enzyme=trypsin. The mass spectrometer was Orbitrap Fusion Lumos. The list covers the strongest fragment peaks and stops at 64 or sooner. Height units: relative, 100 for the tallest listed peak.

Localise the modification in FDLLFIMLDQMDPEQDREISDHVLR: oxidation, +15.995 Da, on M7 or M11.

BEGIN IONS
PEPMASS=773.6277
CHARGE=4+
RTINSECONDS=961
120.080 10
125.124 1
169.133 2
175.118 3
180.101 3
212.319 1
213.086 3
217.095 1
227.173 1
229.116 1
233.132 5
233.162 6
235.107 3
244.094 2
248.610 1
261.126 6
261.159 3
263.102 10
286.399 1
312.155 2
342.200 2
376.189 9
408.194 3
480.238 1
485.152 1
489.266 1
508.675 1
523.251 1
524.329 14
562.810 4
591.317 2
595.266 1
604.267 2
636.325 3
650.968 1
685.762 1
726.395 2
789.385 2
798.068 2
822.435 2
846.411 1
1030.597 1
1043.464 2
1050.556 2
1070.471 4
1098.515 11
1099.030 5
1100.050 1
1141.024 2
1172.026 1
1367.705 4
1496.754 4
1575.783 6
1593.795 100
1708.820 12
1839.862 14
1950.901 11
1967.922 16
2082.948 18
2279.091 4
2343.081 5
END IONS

The residue carrying it is M7: FDLLFIM(ox)LDQMDPEQDREISDHVLR. The assignment to M7 agrees with y15 at 1839.862, y16 at 1967.922 and y17 at 2082.948, while the assignment to M11 does not.

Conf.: high
Matched peaks: [(1593.795, "y13"), (2082.948, "y17"), (1967.922, "y16"), (524.329, "y4"), (1839.862, "y15"), (1708.820, "y14"), (1098.515, "y18^2"), (1950.901, "y16-NH3"), (263.102, "b2"), (120.080, "Imm-F"), (376.189, "b3"), (1575.783, "y13-H2O"), (233.162, "LF-CO internal"), (261.126, "IM(ox) internal"), (2343.081, "y19"), (233.132, "IM(ox)-CO internal"), (1496.754, "y12"), (1367.705, "y11"), (562.810, "y9^2"), (213.086, "DP internal"), (235.107, "a2"), (175.118, "y1"), (408.194, "FIM(ox) internal"), (261.159, "LF internal"), (726.395, "y6"), (244.094, "DQ internal"), (822.435, "y7-NH3"), (342.200, "DLL internal"), (489.266, "b4"), (1172.026, "y19^2"), (846.411, "y14-NH3^2"), (227.173, "LL internal"), (229.116, "DL internal")]